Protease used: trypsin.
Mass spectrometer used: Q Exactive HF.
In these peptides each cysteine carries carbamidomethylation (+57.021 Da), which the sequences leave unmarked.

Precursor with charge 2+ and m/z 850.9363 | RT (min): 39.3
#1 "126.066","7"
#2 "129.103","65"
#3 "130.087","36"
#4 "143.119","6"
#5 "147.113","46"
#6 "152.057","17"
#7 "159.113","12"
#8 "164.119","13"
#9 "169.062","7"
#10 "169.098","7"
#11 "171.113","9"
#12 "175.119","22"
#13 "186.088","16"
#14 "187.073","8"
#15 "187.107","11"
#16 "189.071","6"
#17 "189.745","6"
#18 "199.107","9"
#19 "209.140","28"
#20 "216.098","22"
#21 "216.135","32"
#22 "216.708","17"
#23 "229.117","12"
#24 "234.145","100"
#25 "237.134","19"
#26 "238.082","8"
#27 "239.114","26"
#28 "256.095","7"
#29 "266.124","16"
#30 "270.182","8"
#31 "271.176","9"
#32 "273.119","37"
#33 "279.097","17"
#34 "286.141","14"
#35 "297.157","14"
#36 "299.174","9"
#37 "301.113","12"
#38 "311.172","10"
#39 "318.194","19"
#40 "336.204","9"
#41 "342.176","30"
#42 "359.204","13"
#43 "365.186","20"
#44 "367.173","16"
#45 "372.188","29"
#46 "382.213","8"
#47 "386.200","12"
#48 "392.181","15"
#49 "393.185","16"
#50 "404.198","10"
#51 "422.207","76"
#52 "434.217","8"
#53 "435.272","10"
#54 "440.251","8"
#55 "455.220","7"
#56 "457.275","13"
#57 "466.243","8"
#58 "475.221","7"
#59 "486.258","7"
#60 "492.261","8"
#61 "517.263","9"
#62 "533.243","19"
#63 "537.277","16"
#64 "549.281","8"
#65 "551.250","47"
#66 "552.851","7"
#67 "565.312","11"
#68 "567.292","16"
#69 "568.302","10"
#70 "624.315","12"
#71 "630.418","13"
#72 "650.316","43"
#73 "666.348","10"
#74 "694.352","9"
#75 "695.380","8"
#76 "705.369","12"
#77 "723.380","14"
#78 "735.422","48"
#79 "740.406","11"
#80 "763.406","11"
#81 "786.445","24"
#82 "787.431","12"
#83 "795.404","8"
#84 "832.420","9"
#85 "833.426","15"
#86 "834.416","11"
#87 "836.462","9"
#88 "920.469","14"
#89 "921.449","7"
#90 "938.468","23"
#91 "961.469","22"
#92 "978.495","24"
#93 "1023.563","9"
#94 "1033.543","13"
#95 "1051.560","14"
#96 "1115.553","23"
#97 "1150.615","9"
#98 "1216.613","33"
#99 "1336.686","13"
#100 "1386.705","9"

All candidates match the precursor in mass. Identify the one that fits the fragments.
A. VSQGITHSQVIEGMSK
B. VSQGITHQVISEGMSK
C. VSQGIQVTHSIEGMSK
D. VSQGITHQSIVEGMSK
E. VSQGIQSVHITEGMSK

Choice D, VSQGITHQSIVEGMSK.

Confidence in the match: 0.99
What each peak is: y1-H2O at 129.103 | y1-NH3 at 130.087 | GI-CO internal at 143.119 | y1 at 147.113 | a2 at 159.113 | EG-H2O internal at 169.062 | b2-H2O at 169.098 | GI internal at 171.113 | QG internal at 186.088 | EG internal at 187.073 | b2 at 187.107 | GM internal at 189.071 | SQ internal at 216.098 | y2-H2O at 216.135 | VE internal at 229.117 | y2 at 234.145 | TH internal at 239.114 | HQ internal at 266.124 | SQG internal at 273.119 | VEG internal at 286.141 | b3-H2O at 297.157 | QGI internal at 299.174 | y3 at 365.186 | THQ internal at 367.173 | b4 at 372.188 | y4-H2O at 404.198 | y4 at 422.207 | HQSI internal at 466.243 | y5-H2O at 533.243 | y5 at 551.250 | y6 at 650.316 | a7 at 695.380 | b7-H2O at 705.369 | b7 at 723.380 | y7 at 763.406 | y8-H2O at 832.420 | b8-H2O at 833.426 | b8-NH3 at 834.416 | b9-H2O at 920.469 | b9-NH3 at 921.449 | b9 at 938.468 | y9-NH3 at 961.469 | y9 at 978.495 | a10 at 1023.563 | b10-H2O at 1033.543 | b10 at 1051.560 | y10 at 1115.553 | b11 at 1150.615 | y11 at 1216.613 | b13 at 1336.686 | y13 at 1386.705